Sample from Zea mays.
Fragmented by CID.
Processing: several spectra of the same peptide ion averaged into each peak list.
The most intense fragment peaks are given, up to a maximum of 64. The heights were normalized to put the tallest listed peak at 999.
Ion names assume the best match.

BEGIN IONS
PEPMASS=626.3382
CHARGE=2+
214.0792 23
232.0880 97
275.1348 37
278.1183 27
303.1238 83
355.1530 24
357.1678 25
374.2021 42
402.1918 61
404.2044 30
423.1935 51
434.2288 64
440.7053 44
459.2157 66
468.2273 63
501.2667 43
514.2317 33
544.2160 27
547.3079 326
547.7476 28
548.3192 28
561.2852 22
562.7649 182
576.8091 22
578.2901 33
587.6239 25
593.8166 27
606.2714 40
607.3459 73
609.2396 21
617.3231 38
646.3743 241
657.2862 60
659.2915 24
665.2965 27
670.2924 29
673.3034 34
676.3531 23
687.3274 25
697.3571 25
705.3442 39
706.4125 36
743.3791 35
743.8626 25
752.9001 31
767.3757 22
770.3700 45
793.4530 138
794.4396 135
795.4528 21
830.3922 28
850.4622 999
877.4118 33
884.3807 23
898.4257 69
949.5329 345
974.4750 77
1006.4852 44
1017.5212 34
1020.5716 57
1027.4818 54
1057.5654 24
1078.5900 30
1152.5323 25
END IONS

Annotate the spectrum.
y4 at 434.2288; y5 at 547.3079; y6 at 646.3743; y7 at 793.4530; y8 at 850.4622; y9 at 949.5329; y10 at 1020.5716; b3 at 232.0880; b4 at 303.1238; b5 at 402.1918; b6 at 459.2157; b7 at 606.2714; b8 at 705.3442; b11 at 1006.4852; b3-H2O at 214.0792; b8-H2O at 687.3274; a4 at 275.1348; a5 at 374.2021; a7 at 578.2901; precursor-H2O^2 at 617.3231; y5+i at 548.3192

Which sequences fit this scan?
  SSGAVGFVLSTAR | 0.99

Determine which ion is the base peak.
m/z 850.4622 is labelled y8, which refers to the last 8 residues (GFVLSTAR), charge 1+.

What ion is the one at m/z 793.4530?
m/z 793.4530: y7, the last 7 residues (FVLSTAR), charge 1+.

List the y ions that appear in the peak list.
y4, y5, y6, y7, y8, y9 and y10.

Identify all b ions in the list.
b3, b4, b5, b6, b7, b8 and b11.